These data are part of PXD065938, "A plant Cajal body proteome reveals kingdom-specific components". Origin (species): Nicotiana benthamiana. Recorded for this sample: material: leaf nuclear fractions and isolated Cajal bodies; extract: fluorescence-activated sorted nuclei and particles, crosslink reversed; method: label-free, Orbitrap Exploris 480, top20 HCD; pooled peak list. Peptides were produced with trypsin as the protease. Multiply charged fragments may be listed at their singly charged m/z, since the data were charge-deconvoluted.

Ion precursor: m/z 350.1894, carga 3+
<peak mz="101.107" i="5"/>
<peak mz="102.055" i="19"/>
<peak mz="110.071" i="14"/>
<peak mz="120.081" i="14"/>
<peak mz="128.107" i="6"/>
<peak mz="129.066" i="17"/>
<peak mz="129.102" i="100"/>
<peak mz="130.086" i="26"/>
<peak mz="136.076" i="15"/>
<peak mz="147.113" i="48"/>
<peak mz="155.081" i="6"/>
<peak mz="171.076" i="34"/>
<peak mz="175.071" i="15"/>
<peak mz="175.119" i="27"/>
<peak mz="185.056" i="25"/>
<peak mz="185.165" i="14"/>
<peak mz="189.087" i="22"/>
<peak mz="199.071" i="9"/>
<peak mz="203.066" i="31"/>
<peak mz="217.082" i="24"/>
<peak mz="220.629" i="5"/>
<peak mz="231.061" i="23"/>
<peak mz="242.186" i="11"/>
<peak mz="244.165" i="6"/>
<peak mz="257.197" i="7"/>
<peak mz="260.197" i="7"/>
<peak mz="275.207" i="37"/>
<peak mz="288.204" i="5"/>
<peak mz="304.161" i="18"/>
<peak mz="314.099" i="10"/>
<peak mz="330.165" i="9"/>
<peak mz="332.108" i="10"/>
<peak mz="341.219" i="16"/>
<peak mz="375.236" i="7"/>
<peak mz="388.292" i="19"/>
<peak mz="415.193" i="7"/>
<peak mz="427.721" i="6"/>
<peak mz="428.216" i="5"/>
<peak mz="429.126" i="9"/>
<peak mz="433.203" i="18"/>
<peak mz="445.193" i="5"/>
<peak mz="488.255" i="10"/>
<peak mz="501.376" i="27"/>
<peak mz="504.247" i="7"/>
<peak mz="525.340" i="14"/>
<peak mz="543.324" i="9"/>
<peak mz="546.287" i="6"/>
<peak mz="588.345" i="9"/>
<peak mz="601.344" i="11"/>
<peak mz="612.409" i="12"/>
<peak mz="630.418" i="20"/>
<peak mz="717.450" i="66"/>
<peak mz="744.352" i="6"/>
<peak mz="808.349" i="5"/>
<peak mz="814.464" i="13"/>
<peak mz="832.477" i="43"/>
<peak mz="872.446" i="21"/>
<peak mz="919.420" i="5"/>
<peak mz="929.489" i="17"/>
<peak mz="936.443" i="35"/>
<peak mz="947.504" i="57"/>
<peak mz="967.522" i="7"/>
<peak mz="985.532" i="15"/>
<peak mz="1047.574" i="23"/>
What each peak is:
147.113: y1
275.207: y2
388.292: y3
501.376: y4
630.418: y5
717.450: y6
832.477: y7
947.504: y8
217.082: b2
332.108: b3
129.102: y1-H2O
130.086: y1-NH3
257.197: y2-H2O
612.409: y5-H2O
814.464: y7-H2O
929.489: y8-H2O
199.071: b2-H2O
314.099: b3-H2O
189.087: a2
330.165: internal SEL
445.193: internal DSEL
101.107: K immonium
102.055: E immonium
Assignment: TDDSELIKK
Est. probability: 0.99
Monoisotopic mass: 1047.5448 Da | Precursor error: +1.5 ppm | Intensity explained: 53% | Bond coverage: 8 of 8 | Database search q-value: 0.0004 | Stretches of unproven order: none